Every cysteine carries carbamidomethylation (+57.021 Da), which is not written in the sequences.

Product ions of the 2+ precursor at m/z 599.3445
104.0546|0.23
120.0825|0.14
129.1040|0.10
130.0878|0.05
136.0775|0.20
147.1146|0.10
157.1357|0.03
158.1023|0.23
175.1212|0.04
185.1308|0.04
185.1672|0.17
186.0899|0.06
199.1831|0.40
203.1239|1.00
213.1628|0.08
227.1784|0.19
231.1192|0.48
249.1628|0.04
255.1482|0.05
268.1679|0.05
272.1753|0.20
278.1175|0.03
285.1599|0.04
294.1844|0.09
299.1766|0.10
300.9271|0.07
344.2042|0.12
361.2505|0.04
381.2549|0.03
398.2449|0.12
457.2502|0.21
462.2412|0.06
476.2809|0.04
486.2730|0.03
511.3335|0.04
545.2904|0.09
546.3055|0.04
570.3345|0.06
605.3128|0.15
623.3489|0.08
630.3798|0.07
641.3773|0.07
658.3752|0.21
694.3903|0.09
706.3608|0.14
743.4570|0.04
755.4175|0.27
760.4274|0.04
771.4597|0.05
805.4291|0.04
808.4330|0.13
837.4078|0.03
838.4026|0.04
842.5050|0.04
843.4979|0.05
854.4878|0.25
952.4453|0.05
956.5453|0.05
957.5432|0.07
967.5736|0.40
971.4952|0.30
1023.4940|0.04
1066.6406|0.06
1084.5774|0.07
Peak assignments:
147.1146  y1
361.2505  y3
476.2809  y4
623.3489  y5
694.3903  y6
808.4330  y7
971.4952  y8
1084.5774  y9
227.1784  b2
129.1040  y1-H2O
130.0878  y1-NH3
486.2730  b4-H2O
199.1831  a2
462.2412  int LYNA
120.0825  imm(F)
136.0775  imm(Y)
Match: ILYNAFDTIK (high, 90%)
Mods: none | Formula: C57H88N12O16 | Monoisotopic mass: 1196.6441 Da | Matched intensity: 25% | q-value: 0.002 | Protein: Small ribosomal subunit protein uS7 (rpsG, A0AAW9K409) | Residues: 42-51 | Taxon: Carnobacterium maltaromaticum | Cleavage: one end was not made by the enzyme

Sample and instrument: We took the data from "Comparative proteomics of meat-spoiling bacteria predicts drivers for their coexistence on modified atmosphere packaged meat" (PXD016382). Sample conditions: material: bacterial cells; medium: meat simulation medium; time: exponential growth phase. Proteins were subjected to digestion with trypsin. MS/MS on Q Exactive HF-X, fragmentation by HCD.